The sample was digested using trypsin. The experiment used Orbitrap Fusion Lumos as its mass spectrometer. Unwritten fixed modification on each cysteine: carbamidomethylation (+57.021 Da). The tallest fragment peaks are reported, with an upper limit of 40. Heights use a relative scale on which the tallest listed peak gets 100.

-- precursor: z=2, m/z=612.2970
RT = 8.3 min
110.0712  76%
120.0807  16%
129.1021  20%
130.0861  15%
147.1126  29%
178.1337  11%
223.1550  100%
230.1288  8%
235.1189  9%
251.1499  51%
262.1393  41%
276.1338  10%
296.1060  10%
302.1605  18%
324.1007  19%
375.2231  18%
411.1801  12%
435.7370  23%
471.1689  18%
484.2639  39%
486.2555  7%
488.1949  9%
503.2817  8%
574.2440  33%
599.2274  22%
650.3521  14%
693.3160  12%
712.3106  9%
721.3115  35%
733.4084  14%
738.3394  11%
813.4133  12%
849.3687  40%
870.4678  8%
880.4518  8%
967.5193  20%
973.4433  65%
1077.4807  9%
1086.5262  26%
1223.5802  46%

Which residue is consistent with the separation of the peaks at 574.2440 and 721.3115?
The interval measures 147.0675 and matches phenylalanine (F), residue mass 147.0684.

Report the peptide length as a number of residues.
Its length is 9 residues.

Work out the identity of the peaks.
imm H 110.07, imm F 120.08, y1-H2O 129.10, y1-NH3 130.09, y1 147.11, a2 223.16, b2 251.15, y2 262.14, FQ internal 276.13, CY-CO internal 296.11, CY internal 324.10, y3 375.22, b3 411.18, CYF internal 471.17, y4-NH3 486.26, y4 503.28, b4 574.24, CYFQ internal 599.23, y5 650.35, a5 693.32, b5 721.31, y6 813.41, b6 849.37, y7 973.44, b8 1077.48, y8 1086.53, p 1223.58

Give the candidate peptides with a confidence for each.
HICYFQIDK, firm, 99%

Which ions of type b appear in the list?
b2, b3, b4, b5, b6 and b8.

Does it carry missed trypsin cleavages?
Missed cleavages: none.

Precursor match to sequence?
Computed m/z 612.2975, giving -0.8 ppm error.